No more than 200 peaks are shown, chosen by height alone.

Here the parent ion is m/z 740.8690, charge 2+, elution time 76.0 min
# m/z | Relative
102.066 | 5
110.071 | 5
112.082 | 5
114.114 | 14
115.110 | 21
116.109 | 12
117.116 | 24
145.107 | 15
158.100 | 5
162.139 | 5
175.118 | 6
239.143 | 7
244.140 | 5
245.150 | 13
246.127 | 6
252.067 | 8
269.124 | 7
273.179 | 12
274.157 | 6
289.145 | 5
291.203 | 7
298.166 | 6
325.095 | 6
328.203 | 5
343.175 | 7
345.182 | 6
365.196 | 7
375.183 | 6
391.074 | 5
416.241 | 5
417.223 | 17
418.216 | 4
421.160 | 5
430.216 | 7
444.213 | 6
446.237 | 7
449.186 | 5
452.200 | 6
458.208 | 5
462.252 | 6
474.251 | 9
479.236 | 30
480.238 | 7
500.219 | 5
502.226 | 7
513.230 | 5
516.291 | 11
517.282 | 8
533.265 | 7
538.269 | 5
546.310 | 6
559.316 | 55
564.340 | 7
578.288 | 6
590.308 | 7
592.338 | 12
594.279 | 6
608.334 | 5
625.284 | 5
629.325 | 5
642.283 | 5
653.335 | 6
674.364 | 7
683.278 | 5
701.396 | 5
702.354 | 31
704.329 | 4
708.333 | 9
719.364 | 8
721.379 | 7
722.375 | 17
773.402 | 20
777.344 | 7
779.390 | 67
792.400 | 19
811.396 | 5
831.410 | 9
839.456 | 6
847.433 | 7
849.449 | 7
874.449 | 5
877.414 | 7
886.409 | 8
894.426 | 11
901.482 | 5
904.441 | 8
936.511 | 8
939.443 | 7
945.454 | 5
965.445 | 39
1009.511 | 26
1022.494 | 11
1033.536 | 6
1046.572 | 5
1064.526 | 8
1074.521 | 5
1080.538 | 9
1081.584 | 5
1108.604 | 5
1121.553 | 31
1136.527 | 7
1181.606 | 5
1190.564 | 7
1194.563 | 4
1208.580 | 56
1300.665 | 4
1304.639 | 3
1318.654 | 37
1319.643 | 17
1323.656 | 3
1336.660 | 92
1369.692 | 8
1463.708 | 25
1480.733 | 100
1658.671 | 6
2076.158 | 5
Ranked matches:
1) [iTRAQ4plex]-QSGVADAMMTGIR (confidence 0.99)
Calculated mass: 1479.7296 Da
Precursor mass error: -4.1 ppm
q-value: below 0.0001
Peaks accounted for: 114.11 reporter ion, 115.11 reporter ion, 116.11 reporter ion, 117.12 reporter ion, 175.12 y1, 328.20 y3-NH3, 343.18 b2-NH3, 417.22 b3, 421.16 int. MMTG, 516.29 b4, 674.36 a6, 702.35 b6, 773.40 b7, 779.39 y7, 886.41 b8-H2O, 894.43 y8, 904.44 b8, 965.45 y9, 1064.53 y10, 1121.55 y11, 1136.53 b10, 1190.56 y12-H2O, 1208.58 y12, 1480.73 prec

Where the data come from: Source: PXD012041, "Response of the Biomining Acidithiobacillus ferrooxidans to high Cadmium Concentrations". organism=Acidithiobacillus ferrooxidans ATCC 53993. Conditions of this sample: strain: ATCC 53993; material: cells; itraq mix: control (114), adapted to 100 mM CdSO4 (115), 60 min shock in 75 mM CdSO4 (116). Proteins were proteolysed with trypsin. Note that the instrument was TripleTOF 5600.